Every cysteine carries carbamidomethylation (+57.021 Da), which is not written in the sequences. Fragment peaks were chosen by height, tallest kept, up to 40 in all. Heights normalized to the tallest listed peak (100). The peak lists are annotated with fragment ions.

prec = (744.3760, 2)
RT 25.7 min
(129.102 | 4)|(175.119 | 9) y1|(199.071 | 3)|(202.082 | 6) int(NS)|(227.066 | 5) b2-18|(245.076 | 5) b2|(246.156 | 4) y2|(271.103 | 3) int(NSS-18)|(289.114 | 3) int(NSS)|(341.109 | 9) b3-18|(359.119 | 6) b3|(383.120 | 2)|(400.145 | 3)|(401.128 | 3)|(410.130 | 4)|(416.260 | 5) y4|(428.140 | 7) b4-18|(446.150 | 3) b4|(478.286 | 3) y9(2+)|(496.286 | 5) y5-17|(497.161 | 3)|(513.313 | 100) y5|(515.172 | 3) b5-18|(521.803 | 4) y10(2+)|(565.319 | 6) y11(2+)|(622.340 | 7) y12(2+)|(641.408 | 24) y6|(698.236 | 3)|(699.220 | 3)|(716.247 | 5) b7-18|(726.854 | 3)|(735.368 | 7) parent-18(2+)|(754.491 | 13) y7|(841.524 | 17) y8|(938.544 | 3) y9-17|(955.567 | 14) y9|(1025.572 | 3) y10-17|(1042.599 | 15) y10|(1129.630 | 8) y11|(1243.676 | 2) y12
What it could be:
1) EDNSSNSLKPGLAR - 99%
PTMs: none; Theoretical neutral mass: 1486.7376 Da; Cleavages seen: 11 of 13; Protein match: Transcription regulator protein BACH2 (BACH2, Q9BYV9); Position in protein: 259-272; Species: Homo sapiens; Residues whose order the peaks leave open: E1-D2, G11-L12

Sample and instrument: Organism: Homo sapiens. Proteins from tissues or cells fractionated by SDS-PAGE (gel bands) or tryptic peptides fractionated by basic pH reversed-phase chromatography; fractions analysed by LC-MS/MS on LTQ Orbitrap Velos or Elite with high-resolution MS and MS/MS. Sample details: clinical group: histologically normal; time: adult; material: B cells; extract: basic reversed-phase peptide fractionation; method: basic reversed-phase fractionation, LTQ Orbitrap Elite; fraction: 20. Digestion enzyme: trypsin. For these spectra the fragmentation method was HCD.